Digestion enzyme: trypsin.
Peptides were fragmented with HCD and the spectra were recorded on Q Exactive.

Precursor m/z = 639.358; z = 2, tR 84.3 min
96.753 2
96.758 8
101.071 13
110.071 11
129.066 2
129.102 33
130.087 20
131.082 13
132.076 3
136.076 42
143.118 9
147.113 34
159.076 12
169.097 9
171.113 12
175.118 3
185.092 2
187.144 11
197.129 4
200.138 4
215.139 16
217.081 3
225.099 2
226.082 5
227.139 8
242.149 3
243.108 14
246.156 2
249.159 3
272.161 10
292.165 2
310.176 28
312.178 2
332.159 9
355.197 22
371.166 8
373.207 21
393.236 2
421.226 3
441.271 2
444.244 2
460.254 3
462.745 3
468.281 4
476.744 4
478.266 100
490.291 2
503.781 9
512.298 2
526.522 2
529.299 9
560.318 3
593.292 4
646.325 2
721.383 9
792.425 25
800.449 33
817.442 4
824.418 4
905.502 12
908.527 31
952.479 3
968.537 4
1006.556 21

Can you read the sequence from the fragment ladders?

Charge 2+ and m/z 639.358 put the neutral mass of the precursor at 1276.701 Da.

y series | from C-terminus | start H2O + H+ (19.018):
y1 147.113: +128.095 = K
y2 310.176: +163.063 = Y
y4 478.266: +168.090 = tentatively A + P, order unknown
y5 593.292: +115.026 = D
y6 721.383: +128.091 = K
y7 792.425: +71.042 = A
y8 905.502: +113.077 = L/I
y9 1006.556: +101.054 = T
The whole peptide (MH+) lies 271.15 above the last y ion, matching an unresolved gap

b series from the N-terminal end, starting value H+ (1.007):
b2 159.076: +158.069 = tentatively A + S, or G + T, order unknown
b3 272.161: +113.085 = L/I
b4 373.207: +101.046 = T
b? 800.449: +427.242 = an unresolved gap
b? 968.537: +168.088 = tentatively A + P, order unknown
The gap from the last b ion to the whole peptide (MH+, less water) is 291.16, which corresponds to tentatively K + Y, order unknown

What the steps support is {158.069}LTLAKD{168.088}YK; they leave the rest open. Mass does not tell L from I, so L stands for either.

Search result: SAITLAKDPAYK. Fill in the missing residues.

SA accounts for the 158.069 gap (calc. 158.069).
PA accounts for the 168.088 gap (calc. 168.090).
The peptide's calculated mass is 1276.703 Da.

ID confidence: almost certain, 99%
Ion assignments: y1 at 147.113, y2 at 310.176, y4 at 478.266, y5 at 593.292, y6 at 721.383, y7 at 792.425, y8 at 905.502, y9 at 1006.556, y9++ at 503.781, y10++ at 560.318, b2 at 159.076, b3 at 272.161, b4 at 373.207, b8 at 800.449, b10 at 968.537, y1-H2O at 129.102, y1-NH3 at 130.087, y2-H2O at 292.165, y4-H2O at 460.254, b4-H2O at 355.197, b5-H2O at 468.281, a2 at 131.082, internal PA at 169.097, internal IT-CO at 187.144, internal IT-H2O at 197.129, internal AK at 200.138, internal IT at 215.139, internal PAY at 332.159, immonium Y at 136.076